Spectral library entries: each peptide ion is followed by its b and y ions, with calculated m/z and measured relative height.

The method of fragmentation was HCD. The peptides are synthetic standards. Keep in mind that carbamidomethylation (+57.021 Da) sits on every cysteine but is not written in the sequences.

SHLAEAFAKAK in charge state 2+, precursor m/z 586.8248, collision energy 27
147.113/14.0 y_1
218.150/12.0 y_2
225.098/100.0 b_2
338.182/51.0 b_3
346.245/7.0 y_3
409.219/14.0 b_4
414.206/12.0 b_8^2+
417.282/5.0 y_4
478.253/3.0 b_9^2+
513.772/10.0 b_10^2+
538.262/10.0 b_5
543.309/17.0 y_10^2+
564.350/5.0 y_5
609.299/8.0 b_6
635.388/12.0 y_6
756.367/5.0 b_7
764.430/18.0 y_7
827.405/9.0 b_8
835.467/63.0 y_8
948.551/69.0 y_9
955.500/6.0 b_9
1026.537/6.0 b_10

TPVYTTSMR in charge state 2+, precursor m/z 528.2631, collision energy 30
175.119/4.0 y_1
199.108/23.0 b_2
298.176/18.0 b_3
393.191/4.0 y_3
461.239/5.0 b_4
477.739/37.0 y_8^2+
494.239/12.0 y_4
595.287/46.0 y_5
758.350/100.0 y_6
857.419/45.0 y_7
954.471/7.0 y_8

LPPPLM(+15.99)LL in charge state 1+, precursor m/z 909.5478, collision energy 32
211.144/27.0 b_2
308.197/21.4 b_3
392.221/3.4 y_3
405.250/14.6 b_4
518.334/5.6 b_5
602.358/11.2 y_5
665.369/12.4 b_6
699.411/100.0 y_6
778.453/6.7 b_7
796.464/67.4 y_7

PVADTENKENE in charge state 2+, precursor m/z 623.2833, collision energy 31
148.060/12.6 y_1
197.128/100.0 b_2
262.103/16.1 y_2
268.166/33.3 b_3
383.193/27.6 b_4
391.146/2.3 y_3
484.240/8.0 b_5
492.735/10.3 b_9^2+
519.241/14.9 y_4
525.223/1.1 y_9^2+
549.757/13.8 b_10^2+
574.757/1.1 y_10^2+
613.283/10.3 b_6
633.284/20.7 y_5
727.326/8.0 b_7
762.326/10.3 y_6
855.421/5.7 b_8
863.374/26.4 y_7
978.401/24.1 y_8
984.463/8.0 b_9
1049.438/98.8 y_9
1098.506/3.4 b_10
1148.507/20.7 y_10

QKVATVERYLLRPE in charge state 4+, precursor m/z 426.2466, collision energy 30
148.060/2.0 y_1
245.113/11.0 y_2
257.161/1.0 b_2
356.229/4.0 b_3
392.224/1.0 y_9^3+
401.214/9.0 y_3
425.907/1.0 y_10^3+
427.266/2.0 b_4
473.777/16.0 y_7^2+
514.298/16.0 y_4
525.307/2.0 y_13^3+
528.314/2.0 b_5
538.298/100.0 y_8^2+
587.833/80.0 y_9^2+
627.382/3.0 y_5
638.356/40.0 y_10^2+
673.875/32.0 y_11^2+
723.409/21.0 y_12^2+
790.446/4.0 y_6

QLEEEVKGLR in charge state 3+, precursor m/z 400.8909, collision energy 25
175.119/6.8 y_1
237.163/14.8 y_4^2+
242.150/2.3 b_2
286.698/45.5 y_5^2+
288.203/2.3 y_2
345.224/56.8 y_3
351.219/15.9 y_6^2+
415.740/54.5 y_7^2+
473.319/34.1 y_4
480.261/100.0 y_8^2+
536.803/17.0 y_9^2+
572.388/10.2 y_5
701.430/5.7 y_6
830.473/2.3 y_7

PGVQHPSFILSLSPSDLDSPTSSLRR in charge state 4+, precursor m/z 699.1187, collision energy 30
155.081/2.0 b_2
175.119/5.0 y_1
254.150/2.0 b_3
352.180/7.0 b_7^2+
382.208/4.0 b_4
408.738/1.0 y_7^2+
425.714/20.0 b_8^2+
452.254/32.0 y_8^2+
477.579/20.0 y_13^3+
482.256/24.0 b_9^2+
506.590/6.0 y_14^3+
509.767/4.0 y_9^2+
519.267/19.0 b_5
538.798/11.0 b_10^2+
566.309/25.0 y_10^2+
582.314/14.0 b_11^2+
623.823/6.0 y_11^2+
638.856/1.0 b_12^2+
667.339/17.0 y_12^2+
682.372/4.0 b_13^2+
703.352/2.0 b_7
715.865/100.0 y_13^2+
759.381/70.0 y_14^2+
815.923/25.0 y_15^2+
850.421/23.0 b_8
859.439/52.0 y_16^2+
899.472/2.0 y_25^3+
903.501/11.0 y_8
915.981/27.0 y_17^2+
963.505/19.0 b_9
972.523/4.0 y_18^2+
1046.058/3.0 y_19^2+
1076.589/6.0 b_10
1089.574/1.0 y_20^2+
1138.100/2.0 y_21^2+
1163.621/4.0 b_11
1276.705/2.0 b_12